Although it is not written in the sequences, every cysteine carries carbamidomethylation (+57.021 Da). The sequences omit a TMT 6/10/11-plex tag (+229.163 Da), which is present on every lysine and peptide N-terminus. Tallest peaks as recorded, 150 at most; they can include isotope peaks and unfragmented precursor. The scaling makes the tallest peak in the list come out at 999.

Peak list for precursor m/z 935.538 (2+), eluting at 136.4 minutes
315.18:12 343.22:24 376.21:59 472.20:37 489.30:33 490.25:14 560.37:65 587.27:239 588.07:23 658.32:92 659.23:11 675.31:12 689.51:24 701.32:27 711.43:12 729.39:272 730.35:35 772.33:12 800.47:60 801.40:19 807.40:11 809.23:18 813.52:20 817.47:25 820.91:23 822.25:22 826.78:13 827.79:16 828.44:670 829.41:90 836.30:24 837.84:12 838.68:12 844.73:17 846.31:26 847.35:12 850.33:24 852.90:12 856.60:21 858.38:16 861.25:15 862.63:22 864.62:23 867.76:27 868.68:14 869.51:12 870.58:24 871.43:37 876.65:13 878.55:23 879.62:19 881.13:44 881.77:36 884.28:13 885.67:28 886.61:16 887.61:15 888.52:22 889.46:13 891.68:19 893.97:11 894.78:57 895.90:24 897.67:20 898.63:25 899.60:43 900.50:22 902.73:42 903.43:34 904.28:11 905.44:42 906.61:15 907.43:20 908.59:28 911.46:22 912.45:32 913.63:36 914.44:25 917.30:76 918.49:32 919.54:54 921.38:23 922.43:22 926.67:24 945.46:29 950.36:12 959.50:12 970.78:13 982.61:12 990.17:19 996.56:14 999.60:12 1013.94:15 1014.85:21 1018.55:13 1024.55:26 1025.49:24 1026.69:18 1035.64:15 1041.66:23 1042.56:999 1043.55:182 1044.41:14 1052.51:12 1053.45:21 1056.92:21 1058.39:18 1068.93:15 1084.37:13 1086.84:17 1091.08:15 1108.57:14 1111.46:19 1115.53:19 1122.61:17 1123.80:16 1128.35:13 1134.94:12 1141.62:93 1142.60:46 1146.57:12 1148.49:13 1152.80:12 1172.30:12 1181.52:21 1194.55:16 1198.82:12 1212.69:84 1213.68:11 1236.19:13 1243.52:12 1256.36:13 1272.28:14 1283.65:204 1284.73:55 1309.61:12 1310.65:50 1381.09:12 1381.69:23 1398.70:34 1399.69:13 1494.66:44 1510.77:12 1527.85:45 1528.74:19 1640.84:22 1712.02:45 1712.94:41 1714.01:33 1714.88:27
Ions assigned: [(343.22, "b1"), (376.21, "y1"), (489.30, "y2"), (490.25, "y2 M+1"), (560.37, "y3"), (587.27, "b3"), (588.07, "b3 M+1"), (658.32, "b4"), (659.23, "b4 M+1"), (689.51, "y4"), (701.32, "a5"), (729.39, "b5"), (730.35, "b5 M+1"), (817.47, "y5"), (828.44, "b6"), (829.41, "b6 M+1"), (871.43, "y6-17"), (888.52, "y6"), (889.46, "y6 M+1"), (945.46, "y7"), (1024.55, "y8-18"), (1042.56, "y8"), (1043.55, "y8 M+1"), (1053.45, "b9"), (1141.62, "y9"), (1142.60, "y9 M+1"), (1181.52, "b10"), (1212.69, "y10"), (1213.68, "y10 M+1"), (1283.65, "y11"), (1284.73, "y11 M+1"), (1310.65, "b11"), (1398.70, "y12"), (1399.69, "y12 M+1"), (1494.66, "b13"), (1527.85, "y13"), (1528.74, "y13 M+1")]
Suggested sequence: IEDAAVPGAQEALK
Assignment confidence: 99%
Molecular formula: C77[13C]8H142N18[15N]2O26
Calculated monoisotopic mass: 1869.0613 Da
Share of listed intensity explained: 61%
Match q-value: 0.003
Organism: Mus musculus
Stretches of unproven order: none

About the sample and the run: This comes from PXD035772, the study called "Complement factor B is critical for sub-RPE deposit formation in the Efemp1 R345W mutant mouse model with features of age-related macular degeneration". The biological source of the sample is Mus musculus. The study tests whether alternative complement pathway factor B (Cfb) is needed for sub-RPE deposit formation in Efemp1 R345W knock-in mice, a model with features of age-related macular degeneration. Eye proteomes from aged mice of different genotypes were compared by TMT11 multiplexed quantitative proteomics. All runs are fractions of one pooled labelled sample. Digestion: trypsin. Spectra from Orbitrap Fusion Lumos, fragmentation method CID. The fragment scans are low resolution (about ±0.5 m/z).